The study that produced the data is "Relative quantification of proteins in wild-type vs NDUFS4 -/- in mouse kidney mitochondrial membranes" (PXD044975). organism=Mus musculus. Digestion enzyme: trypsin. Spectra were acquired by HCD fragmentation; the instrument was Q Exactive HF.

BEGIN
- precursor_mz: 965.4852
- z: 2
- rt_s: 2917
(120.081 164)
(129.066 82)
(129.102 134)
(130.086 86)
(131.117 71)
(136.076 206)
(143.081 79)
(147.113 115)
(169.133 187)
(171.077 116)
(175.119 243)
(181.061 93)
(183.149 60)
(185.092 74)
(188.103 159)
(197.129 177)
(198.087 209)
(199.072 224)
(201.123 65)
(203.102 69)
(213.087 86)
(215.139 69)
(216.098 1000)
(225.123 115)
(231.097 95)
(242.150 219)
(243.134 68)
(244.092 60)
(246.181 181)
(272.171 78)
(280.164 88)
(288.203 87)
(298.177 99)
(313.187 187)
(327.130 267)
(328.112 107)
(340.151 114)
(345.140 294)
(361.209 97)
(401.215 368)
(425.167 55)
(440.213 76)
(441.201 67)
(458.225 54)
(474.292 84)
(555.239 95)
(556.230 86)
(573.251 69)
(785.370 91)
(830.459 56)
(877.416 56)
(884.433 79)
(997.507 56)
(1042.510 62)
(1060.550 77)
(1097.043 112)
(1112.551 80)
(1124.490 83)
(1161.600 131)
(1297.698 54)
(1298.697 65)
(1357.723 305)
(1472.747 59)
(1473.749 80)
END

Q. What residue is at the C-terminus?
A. Lysine, K.

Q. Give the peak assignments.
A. 147.113: y1 +K | 246.181: y2 +V | 361.209: y3 +D | 474.292: y4 +L | 830.459: y7 +EQV | 1060.550: y9 +TE | 1161.600: y10 +T | 1357.723: y12 +PV | 1472.747: y13 +D | 216.098: b2 +NT | 345.140: b3 +E | 458.225: b4 +L | 573.251: b5 +D | 129.102: y1-H2O | 130.086: y1-NH3 | 198.087: b2-H2O | 199.072: b2-NH3 | 327.130: b3-H2O | 328.112: b3-NH3 | 440.213: b4-H2O | 441.201: b4-NH3 | 555.239: b5-H2O | 556.230: b5-NH3 | 188.103: a2 | 169.133: int. PV-CO | 185.092: int. DP-CO | 197.129: int. PV | 201.123: int. VT | 203.102: int. TT | 213.087: int. DP | 215.139: int. EL-CO | 225.123: int. EL-H2O | 231.097: int. TE | 243.134: int. EL | 280.164: int. PVT-H2O | 298.177: int. PVT | 1473.749: y13 isotope

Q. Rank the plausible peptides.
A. {"NTELDPVTTEEQVLDVK": "99%"}

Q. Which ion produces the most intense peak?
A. The signal at m/z 216.098 is annotated b2: the first 2 residues (NT), charge 1+.

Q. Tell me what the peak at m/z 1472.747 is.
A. Assignment for m/z 1472.747: y13, i.e. the last 13 residues (DPVTTEEQVLDVK), charge 1+.

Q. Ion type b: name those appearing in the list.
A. b2, b3, b4 and b5.

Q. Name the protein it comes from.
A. Mitofusin-2 (Mfn2, Q80U63), residues 63 to 79.